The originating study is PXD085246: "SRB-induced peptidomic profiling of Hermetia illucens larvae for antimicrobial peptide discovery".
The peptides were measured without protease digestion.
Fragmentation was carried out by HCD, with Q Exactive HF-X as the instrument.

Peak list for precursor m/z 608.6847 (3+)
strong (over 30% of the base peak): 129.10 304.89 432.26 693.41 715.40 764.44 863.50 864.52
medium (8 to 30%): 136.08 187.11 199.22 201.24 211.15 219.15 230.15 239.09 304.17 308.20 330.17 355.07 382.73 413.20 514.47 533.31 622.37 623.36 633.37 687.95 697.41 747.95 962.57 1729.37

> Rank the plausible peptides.
(ac)-SSITKGVFVVAAKRTAF
How sure: 0.99
Not ruled out: -

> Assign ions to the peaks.
622.37: y5
693.41: y6
764.44: y7
382.73: y7 2+
863.50: y8
432.26: y8 2+
962.57: y9
633.37: y12 2+
697.41: y13 2+
747.95: y14 2+
330.17: b3
715.40: b7
413.20: b4-H2O
230.15: internal-TK
304.17: internal-GVF

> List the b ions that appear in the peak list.
b3 and b7.